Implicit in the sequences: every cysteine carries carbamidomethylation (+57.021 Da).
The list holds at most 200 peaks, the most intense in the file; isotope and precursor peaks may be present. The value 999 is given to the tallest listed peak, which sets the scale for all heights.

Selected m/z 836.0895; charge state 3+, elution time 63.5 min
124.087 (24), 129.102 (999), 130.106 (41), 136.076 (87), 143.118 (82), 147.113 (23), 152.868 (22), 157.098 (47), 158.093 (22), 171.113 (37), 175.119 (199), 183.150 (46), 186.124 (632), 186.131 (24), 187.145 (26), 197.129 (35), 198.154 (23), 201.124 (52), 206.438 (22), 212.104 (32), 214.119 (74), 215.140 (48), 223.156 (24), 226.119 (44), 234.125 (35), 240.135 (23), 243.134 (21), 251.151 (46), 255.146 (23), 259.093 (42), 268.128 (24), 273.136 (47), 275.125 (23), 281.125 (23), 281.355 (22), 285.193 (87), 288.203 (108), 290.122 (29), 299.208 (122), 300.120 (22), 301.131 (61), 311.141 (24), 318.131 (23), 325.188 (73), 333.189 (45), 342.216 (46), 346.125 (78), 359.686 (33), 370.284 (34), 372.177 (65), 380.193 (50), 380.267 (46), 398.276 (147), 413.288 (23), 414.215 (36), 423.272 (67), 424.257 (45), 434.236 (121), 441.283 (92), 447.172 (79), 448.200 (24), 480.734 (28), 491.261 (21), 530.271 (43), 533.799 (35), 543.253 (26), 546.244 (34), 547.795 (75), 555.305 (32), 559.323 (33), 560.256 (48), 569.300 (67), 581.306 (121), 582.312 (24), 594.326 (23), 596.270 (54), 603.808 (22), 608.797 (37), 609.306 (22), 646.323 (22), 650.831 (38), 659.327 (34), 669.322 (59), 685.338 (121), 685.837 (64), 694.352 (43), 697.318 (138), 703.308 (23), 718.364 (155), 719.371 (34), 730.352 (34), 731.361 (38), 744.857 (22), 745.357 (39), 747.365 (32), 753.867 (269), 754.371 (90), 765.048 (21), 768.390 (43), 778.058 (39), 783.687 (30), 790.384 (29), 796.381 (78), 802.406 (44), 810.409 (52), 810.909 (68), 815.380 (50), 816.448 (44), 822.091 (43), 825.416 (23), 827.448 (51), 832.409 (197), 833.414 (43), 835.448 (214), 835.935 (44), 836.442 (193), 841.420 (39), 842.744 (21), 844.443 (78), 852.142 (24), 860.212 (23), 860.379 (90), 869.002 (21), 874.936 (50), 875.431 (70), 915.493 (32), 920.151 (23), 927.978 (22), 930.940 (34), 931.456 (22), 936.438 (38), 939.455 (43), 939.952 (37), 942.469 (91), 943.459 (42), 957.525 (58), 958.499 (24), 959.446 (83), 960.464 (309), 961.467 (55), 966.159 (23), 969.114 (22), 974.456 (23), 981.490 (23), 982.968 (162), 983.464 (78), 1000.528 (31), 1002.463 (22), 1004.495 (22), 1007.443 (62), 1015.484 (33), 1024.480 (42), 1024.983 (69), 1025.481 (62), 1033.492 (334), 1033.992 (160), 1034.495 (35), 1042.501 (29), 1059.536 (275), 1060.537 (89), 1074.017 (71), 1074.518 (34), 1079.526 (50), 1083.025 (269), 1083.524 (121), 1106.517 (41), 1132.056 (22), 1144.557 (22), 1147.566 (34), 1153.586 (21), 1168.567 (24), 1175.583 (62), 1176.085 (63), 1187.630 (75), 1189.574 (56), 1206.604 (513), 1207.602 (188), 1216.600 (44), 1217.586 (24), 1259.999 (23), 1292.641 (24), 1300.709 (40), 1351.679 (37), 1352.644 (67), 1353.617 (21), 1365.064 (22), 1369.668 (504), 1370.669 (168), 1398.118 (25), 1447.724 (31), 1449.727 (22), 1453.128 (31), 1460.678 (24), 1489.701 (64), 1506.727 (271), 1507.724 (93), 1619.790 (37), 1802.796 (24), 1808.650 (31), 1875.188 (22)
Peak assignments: 175.12 [y1]; 333.19 [y3]; 434.24 [y4]; 581.31 [y5]; 718.36 [y6]; 359.69 [y6^2]; 832.41 [y7]; 960.46 [y8]; 480.73 [y8^2]; 1059.54 [y9]; 530.27 [y9^2]; 1206.60 [y10]; 603.81 [y10^2]; 1369.67 [y11]; 685.34 [y11^2]; 1506.73 [y12]; 753.87 [y12^2]; 810.41 [y13^2]; 874.94 [y14^2]; 939.46 [y15^2]; 982.97 [y16^2]; 1033.49 [y17^2]; 1083.03 [y18^2]; 765.05 [y19^3]; 1175.58 [y20^2]; 157.10 [b1]; 214.12 [b2]; 342.22 [b3]; 441.28 [b4]; 1000.53 [b9]; 569.30 [b10^2]; 650.83 [b11^2]; 1447.72 [b12]; 158.09 [y1-17]; 815.38 [y7-17]; 1042.50 [y9-17]; 1189.57 [y10-17]; 1352.64 [y11-17]; 1489.70 [y12-17]; 744.86 [y12-18^2]; 745.36 [y12-17^2]; 930.94 [y15-17^2]; 974.46 [y16-17^2]; 1024.48 [y17-18^2]; 1024.98 [y17-17^2]; 1074.02 [y18-18^2]; 325.19 [b3-17]; 423.27 [b4-18]; 424.26 [b4-17]; 129.10 [a1]; 186.12 [a2]; 413.29 [a4]; 201.12 [int VT]; 215.14 [int EL-28]; 223.16 [int LH-28]; 243.13 [int EL]; 251.15 [int LH]; 259.09 [int EE]; 273.14 [int HY-28]; 285.19 [int GKV]; 300.12 [int TSE-18]; 301.13 [int HY]; 311.14 [int YF]; 318.13 [int TSE]; 346.13 [int SEE]; 372.18 [int EEL]; 380.19 [int ELH]; 414.22 [int LHY]; 447.17 [int TSEE]; 448.20 [int HYF]; 136.08 [imm. Y]; 130.11 [a1 13C]; 582.31 [y5 13C]; 685.84 [y11^2 13C]; 719.37 [y6 13C]; 754.37 [y12^2 13C]; 810.91 [y13^2 13C]; 833.41 [y7 13C]; 875.43 [y14^2 13C]; 939.95 [y15^2 13C]; 961.47 [y8 13C]; 983.46 [y16^2 13C]; 1025.48 [y17-17^2 13C]; 1033.99 [y17^2 13C]; 1034.50 [y17^2 13C2]; 1060.54 [y9 13C]; 1074.52 [y18-18^2 13C]; 1083.52 [y18^2 13C]; 1176.09 [y20^2 13C]; 1207.60 [y10 13C]; 1370.67 [y11 13C]; 1507.72 [y12 13C]
Suggested sequence: (carb)-IGKVTSEELHYFVQNHFTSAR (secure)
Modifications: carbamylation on the N-terminus; Elemental formula: C112H168N32O34; Theoretical neutral mass: 2505.2401 Da; Share of listed intensity explained: 68%; Taxon: Homo sapiens; Precursor neutral mass: 2505.247 Da

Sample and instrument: The sample under study is from Homo sapiens. Recorded for this sample: clinical group: histologically normal; time: adult; material: natural killer cells; extract: basic reversed-phase peptide fractionation; method: basic reversed-phase fractionation, LTQ Orbitrap Elite; fraction: 28. The peptides result from digestion with trypsin. Fragmentation used: HCD.